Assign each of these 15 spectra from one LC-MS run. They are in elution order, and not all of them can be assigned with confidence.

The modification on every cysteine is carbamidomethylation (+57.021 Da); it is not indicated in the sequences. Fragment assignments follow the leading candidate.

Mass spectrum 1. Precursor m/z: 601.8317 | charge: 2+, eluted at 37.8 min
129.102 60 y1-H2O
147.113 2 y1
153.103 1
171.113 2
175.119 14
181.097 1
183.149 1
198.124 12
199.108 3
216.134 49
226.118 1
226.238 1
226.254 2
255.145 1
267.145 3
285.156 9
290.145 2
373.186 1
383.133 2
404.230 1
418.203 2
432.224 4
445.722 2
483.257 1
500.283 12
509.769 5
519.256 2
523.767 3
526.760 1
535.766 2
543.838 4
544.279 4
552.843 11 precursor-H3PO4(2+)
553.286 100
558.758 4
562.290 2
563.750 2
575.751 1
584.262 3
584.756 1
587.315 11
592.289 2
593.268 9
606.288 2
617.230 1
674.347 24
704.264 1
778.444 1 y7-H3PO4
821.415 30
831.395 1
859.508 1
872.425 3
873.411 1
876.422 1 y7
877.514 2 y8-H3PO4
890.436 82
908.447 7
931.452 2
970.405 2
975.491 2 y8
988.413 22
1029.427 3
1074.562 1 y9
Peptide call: KVVS[+79.9663]LSSFKK (confidence 30%); alternatively KVVSLS[+79.9663]SFKK (confidence 25%); alternatively KVVSLSS[+79.9663]FKK (confidence 25%); alternatively other (confidence 20%)

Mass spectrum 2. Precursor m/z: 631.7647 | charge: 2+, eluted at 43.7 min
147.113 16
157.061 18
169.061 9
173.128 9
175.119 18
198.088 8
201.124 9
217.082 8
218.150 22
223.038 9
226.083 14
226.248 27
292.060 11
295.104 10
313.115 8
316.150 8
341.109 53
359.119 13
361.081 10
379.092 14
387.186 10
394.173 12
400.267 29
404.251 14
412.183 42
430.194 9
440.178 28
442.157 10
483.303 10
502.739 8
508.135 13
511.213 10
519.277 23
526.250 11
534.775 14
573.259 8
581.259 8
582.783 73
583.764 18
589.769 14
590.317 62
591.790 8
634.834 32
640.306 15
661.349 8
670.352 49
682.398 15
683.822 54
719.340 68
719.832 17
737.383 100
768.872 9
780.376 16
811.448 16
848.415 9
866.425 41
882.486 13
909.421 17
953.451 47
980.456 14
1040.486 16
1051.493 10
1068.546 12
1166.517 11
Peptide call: no reliable match

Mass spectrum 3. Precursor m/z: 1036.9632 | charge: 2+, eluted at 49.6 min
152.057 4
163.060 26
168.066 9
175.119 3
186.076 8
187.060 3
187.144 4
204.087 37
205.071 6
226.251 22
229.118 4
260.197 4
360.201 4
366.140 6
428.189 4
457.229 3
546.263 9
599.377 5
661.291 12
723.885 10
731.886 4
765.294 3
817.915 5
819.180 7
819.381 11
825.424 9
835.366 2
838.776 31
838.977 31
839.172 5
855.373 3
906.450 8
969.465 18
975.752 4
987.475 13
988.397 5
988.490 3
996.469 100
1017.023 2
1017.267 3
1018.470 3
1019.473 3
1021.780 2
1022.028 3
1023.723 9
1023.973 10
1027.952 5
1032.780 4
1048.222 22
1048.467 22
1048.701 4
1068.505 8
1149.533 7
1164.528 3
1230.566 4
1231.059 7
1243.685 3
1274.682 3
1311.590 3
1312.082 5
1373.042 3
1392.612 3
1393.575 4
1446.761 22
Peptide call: unidentified

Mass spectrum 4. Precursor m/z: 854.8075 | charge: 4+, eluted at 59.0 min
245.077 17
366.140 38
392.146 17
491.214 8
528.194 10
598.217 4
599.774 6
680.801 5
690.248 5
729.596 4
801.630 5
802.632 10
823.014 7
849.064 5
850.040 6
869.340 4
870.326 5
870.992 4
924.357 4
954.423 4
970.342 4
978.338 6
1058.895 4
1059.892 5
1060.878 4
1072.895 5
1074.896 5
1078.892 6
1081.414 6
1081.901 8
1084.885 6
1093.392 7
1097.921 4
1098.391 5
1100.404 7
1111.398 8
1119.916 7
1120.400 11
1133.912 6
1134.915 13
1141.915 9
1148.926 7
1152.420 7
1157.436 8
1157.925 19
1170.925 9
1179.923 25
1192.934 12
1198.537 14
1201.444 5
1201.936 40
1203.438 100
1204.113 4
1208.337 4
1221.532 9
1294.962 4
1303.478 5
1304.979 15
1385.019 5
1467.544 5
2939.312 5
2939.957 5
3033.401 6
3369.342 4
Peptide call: no reliable match

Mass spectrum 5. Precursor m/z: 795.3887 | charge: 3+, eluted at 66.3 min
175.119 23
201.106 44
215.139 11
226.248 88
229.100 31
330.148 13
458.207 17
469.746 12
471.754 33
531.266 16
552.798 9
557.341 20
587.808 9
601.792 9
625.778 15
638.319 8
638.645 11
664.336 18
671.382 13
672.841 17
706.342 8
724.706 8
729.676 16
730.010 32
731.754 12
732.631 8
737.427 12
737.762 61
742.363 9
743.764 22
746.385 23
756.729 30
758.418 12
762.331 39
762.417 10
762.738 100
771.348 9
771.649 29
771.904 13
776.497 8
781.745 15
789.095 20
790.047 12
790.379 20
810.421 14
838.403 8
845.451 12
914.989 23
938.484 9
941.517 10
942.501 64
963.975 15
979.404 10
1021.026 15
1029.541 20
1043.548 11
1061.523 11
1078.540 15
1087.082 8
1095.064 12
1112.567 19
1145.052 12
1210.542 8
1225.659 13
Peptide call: no reliable match

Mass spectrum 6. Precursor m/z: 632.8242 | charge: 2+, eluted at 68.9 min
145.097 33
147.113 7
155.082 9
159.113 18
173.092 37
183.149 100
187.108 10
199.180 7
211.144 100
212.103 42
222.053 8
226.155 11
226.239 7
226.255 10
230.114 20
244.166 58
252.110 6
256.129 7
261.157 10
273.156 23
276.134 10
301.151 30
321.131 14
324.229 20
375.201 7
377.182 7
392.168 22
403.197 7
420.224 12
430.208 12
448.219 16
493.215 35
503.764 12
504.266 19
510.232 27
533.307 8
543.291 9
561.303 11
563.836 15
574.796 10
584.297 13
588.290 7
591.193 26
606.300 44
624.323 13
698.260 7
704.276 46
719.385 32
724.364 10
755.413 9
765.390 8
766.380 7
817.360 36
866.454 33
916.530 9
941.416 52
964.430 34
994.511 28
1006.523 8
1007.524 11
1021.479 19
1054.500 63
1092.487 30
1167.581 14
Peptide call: no reliable match

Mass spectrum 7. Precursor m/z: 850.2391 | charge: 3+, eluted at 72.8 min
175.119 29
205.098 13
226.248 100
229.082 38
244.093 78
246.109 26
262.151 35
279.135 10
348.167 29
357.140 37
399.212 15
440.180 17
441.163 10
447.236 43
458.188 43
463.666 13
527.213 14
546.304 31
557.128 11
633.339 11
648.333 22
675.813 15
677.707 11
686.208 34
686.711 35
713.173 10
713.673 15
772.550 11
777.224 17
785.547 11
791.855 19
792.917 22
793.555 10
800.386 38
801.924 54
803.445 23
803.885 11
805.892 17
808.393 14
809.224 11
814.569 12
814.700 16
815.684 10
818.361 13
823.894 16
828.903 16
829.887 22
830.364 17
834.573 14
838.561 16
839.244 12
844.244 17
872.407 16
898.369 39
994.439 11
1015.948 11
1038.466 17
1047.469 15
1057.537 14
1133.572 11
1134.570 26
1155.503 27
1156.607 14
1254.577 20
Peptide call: not identified

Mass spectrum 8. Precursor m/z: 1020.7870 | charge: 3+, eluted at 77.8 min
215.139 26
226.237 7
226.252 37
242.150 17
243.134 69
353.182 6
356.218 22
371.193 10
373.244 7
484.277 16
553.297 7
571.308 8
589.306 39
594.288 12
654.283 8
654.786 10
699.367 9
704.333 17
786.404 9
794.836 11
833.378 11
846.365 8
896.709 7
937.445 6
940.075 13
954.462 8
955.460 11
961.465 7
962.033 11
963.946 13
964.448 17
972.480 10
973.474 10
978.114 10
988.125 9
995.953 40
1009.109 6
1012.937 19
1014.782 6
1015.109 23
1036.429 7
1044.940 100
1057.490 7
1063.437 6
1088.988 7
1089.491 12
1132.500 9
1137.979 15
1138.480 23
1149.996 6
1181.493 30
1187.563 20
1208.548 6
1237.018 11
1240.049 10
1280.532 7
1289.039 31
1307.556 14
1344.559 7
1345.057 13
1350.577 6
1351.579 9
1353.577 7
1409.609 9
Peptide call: unknown

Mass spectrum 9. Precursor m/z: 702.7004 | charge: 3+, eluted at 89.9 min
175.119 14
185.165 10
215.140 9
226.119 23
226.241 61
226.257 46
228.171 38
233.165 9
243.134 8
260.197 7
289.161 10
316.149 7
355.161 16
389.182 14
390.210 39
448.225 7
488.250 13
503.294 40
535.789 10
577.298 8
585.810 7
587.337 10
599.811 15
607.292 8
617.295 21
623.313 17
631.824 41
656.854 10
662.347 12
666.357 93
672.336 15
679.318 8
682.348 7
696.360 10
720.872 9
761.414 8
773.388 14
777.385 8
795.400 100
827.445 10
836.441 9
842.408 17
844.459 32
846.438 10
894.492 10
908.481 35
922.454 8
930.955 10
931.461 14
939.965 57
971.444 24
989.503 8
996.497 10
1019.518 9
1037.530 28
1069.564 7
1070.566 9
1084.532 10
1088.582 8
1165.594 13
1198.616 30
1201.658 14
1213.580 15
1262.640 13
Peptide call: no reliable match

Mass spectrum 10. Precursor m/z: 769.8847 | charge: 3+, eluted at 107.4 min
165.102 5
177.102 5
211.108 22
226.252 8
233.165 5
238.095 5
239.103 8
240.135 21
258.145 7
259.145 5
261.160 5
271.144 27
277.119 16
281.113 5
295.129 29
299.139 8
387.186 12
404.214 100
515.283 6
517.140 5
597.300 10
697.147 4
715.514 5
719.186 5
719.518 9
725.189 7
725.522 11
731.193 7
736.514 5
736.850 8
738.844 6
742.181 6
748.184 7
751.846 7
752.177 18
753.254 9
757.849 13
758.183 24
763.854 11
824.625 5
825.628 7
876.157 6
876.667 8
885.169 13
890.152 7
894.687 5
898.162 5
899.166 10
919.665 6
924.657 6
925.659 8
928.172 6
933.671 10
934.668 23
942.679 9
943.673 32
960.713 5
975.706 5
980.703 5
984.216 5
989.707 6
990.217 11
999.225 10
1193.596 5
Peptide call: not identified

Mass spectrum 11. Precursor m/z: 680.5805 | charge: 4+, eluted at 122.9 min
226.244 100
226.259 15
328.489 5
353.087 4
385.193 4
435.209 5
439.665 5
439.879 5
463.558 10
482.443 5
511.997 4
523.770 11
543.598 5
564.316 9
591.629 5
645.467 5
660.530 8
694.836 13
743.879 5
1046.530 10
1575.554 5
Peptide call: unassigned

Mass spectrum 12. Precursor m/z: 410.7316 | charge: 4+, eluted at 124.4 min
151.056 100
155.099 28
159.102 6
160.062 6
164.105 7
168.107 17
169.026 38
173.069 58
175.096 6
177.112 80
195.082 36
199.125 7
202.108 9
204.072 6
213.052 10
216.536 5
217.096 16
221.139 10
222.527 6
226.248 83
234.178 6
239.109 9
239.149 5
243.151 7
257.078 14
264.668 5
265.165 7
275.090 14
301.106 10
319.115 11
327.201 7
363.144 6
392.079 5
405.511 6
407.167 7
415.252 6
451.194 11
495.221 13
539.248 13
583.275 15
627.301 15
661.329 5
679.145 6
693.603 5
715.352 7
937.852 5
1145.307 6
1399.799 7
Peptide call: not identified

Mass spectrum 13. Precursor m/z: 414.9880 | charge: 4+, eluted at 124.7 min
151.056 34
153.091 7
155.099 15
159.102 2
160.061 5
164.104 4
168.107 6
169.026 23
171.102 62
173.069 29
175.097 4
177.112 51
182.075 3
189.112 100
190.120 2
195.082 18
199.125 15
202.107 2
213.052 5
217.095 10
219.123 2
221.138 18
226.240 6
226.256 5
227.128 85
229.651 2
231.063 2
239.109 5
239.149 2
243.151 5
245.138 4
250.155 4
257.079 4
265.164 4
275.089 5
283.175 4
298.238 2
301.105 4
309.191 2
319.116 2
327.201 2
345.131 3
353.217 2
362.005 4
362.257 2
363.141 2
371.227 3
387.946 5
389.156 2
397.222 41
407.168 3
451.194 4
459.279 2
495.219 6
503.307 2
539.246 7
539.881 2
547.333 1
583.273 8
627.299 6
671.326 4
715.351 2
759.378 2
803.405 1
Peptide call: no peptide assigned

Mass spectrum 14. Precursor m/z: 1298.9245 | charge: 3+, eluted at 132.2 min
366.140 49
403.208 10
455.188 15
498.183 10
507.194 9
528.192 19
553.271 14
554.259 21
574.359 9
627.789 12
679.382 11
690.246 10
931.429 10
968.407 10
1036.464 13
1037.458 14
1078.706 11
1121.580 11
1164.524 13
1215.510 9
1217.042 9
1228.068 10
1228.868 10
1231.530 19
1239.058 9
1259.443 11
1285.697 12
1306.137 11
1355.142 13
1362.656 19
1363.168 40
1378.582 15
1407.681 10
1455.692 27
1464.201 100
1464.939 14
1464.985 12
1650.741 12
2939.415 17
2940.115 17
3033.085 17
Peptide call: none found

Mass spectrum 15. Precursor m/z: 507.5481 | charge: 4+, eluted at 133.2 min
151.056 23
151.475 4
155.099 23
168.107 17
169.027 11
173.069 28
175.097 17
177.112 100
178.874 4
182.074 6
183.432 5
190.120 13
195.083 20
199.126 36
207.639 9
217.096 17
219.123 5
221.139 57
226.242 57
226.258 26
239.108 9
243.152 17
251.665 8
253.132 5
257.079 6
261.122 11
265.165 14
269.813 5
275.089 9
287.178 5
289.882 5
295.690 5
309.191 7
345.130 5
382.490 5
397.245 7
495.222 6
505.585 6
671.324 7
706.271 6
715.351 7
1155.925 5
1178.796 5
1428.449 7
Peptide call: unidentified

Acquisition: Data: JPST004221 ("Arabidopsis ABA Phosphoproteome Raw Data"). The sample was prepared from Arabidopsis thaliana. The sample: strain: Col-0; genotype: wild type; material: shoot; treatment: abscisic acid (ABA); dose: 50 µM; time: 90 min; extract: phosphopeptide enrichment (HAMMOC). Digestion: trypsin. The fragmentation method was HCD, and the measurements were made on Q Exactive.